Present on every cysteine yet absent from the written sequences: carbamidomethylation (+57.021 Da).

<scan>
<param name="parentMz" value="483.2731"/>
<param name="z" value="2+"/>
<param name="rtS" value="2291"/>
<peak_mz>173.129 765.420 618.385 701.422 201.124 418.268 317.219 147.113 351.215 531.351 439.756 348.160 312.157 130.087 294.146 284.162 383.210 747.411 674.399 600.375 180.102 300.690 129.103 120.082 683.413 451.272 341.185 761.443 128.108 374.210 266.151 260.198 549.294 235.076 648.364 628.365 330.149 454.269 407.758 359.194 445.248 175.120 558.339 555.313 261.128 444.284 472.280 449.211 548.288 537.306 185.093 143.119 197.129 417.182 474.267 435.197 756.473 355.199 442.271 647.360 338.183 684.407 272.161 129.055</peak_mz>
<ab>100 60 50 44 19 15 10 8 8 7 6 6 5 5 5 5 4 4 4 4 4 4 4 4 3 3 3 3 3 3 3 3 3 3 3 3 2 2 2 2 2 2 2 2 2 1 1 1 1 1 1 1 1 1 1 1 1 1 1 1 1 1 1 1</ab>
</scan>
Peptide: SLM[Oxidation]SLTGLK
Confidence: very strong
PTMs: oxidation on M3; Elemental formula: C41H76N10O14S; Calculated mass: 964.5263 Da; Share of listed intensity explained: 85%; Backbone bonds with an ion: 8 of 8; Protein: Centrosomal protein of 72 kDa (CEP72, Q9P209); Residues: 49-57; Taxon: Homo sapiens; Neutral mass: 964.532 Da; Stretches of unproven order: none
Peak labels: 173.13 [a2]; 765.42 [y7]; 618.39 [y6]; 701.42 [y7-CH4SO]; 201.12 [b2]; 418.27 [y4]; 317.22 [y3]; 147.11 [y1]; 351.22 [y7-CH4SO²⁺]; 531.35 [y5]; 439.76 [y8²⁺]; 348.16 [b3]; 130.09 [y1-NH3]; 284.16 [b3-CH4SO]; 383.21 [y7²⁺]; 747.41 [y7-H2O]; 600.38 [y6-H2O]; 300.69 [y6-H2O²⁺]; 129.10 [y1-H2O]; 451.27 [precursor-CH4SO²⁺]; 374.21 [y7-H2O²⁺]; 260.20 [y2]; 235.08 [M[Oxidation]S internal]; 330.15 [b3-H2O]; 407.76 [y8-CH4SO²⁺]; 359.19 [SLTG internal]; 261.13 [LM[Oxidation] internal]; 449.21 [M[Oxidation]SLT internal]; 417.18 [b4-H2O]; 474.27 [precursor-H2O²⁺]; 435.20 [b4]; 272.16 [LTG internal]

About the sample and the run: The sample was taken from Homo sapiens. Method used for fragmentation: HCD.